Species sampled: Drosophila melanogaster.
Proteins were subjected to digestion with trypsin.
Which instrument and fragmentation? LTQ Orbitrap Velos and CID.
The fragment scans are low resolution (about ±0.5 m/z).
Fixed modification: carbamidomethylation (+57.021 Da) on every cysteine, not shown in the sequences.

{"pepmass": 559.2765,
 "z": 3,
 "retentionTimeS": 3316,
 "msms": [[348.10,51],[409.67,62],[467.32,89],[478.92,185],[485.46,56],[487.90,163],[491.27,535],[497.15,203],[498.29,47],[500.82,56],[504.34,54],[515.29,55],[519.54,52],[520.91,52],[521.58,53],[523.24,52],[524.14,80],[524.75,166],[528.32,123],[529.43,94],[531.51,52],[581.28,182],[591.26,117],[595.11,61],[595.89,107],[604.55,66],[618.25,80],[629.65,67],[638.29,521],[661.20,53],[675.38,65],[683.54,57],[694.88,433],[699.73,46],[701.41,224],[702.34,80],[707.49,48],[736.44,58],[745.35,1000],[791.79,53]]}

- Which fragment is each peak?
  467.32 y(8)^2+, 497.15 b(5)-H2O, 504.34 y(4), 515.29 b(5), 524.75 y(9)^2+, 581.28 y(10)^2+, 591.26 y(5), 638.29 y(11)^2+, 694.88 y(12)^2+, 701.41 b(13)^2+, 745.35 y(13)^2+

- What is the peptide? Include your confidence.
  GETLNIDDNLSDNKK
P(correct): 99%

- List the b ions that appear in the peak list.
  b5 and b13.